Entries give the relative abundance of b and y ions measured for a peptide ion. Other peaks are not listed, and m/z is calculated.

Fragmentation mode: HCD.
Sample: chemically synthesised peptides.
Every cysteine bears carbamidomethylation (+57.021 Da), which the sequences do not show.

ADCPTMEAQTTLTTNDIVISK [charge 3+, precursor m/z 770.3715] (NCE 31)
147.113;49% y1
187.071;28% b2
234.145;60% y2
347.102;57% b3
347.229;77% y3
445.253;3% y8(2+)
446.297;41% y4
495.777;4% y9(2+)
559.381;13% y5
653.367;3% y12(2+)
674.408;11% y6
676.243;9% b6
717.396;3% y13(2+)
788.451;22% y7
805.286;17% b7
876.323;17% b8
889.499;31% y8
990.547;100% y9
1004.381;14% b9
1103.631;25% y10
1204.678;5% y11
1206.477;3% b11
1305.726;6% y12
1420.608;1% b13
1433.785;1% y13
1764.905;1% y16

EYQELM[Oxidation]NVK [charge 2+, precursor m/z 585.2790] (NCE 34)
147.113;68% y1
246.181;26% y2
293.113;10% b2
310.675;8% y5(2+)
360.224;43% y3
421.172;10% b3
507.260;74% y4
620.344;86% y5
749.386;100% y6
877.445;53% y7

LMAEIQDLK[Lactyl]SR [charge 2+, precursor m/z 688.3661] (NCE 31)
175.119;32% y1
245.132;92% b2
262.151;30% y2
316.169;52% b3
409.722;2% y6(2+)
445.212;42% b4
462.267;23% y3
466.264;9% y7(2+)
557.794;5% b9(2+)
558.296;3% b5
566.304;2% y9(2+)
575.351;29% y4
631.824;2% y10(2+)
686.354;4% b6
690.378;48% y5
818.437;99% y6
931.521;64% y7
1060.563;43% y8
1114.581;6% b9
1131.600;100% y9
1201.613;1% b10
1262.641;7% y10

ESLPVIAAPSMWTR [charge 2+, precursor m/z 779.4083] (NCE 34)
175.119;15% y1
217.082;9% b2
276.167;2% y2
330.166;3% b3
427.219;1% b4
462.246;2% y3
526.287;3% b5
593.286;3% y4
614.829;2% y11(2+)
639.371;1% b6
680.318;2% y5
777.371;80% y6
848.408;58% y7
919.445;100% y8
1032.530;83% y9
1131.598;19% y10
1228.651;61% y11
1282.650;3% b12
1383.698;2% b13